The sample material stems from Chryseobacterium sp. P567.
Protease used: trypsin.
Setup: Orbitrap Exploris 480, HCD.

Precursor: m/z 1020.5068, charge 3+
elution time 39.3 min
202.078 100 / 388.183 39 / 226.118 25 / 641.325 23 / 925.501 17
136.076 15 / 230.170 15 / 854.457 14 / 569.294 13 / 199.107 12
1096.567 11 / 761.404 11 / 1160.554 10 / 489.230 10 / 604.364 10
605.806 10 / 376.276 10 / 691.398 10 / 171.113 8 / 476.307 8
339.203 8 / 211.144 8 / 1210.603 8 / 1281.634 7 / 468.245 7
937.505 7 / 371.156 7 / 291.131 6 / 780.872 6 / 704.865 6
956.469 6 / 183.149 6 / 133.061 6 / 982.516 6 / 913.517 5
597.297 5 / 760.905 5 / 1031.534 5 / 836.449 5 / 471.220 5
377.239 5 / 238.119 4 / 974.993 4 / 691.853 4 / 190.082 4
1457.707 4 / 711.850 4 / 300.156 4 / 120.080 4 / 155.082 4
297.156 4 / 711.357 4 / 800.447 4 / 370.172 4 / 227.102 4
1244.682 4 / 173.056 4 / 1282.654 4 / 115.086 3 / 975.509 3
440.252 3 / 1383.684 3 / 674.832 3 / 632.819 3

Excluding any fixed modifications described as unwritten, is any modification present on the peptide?
Yes; a TMT 6/10/11-plex tag on the N-terminus.

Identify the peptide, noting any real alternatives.
[TMT6plex]-FVQSYAGNNATGSSYLITPQIETPTGN (very high, 99%)

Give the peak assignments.
120.08 imm F
133.06 y1
136.08 imm Y
173.06 y2-17
190.08 y2
230.17 cleaved tag
291.13 y3
300.16 internal TPT
339.20 internal PQI
370.17 y4-18
371.16 y4-17
377.24 b1
388.18 y4
440.25 internal ITPQ
468.25 internal PQIE
471.22 y5-18
476.31 b2
489.23 y5
569.29 internal PQIET
604.36 b3
691.40 b4
836.45 b5-18
854.46 b5
925.50 b6
956.47 y9
982.52 b7
1096.57 b8
1210.60 b9
1281.63 b10

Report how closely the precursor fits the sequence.
The calculated m/z is 1020.5102, so the error is -3.3 ppm.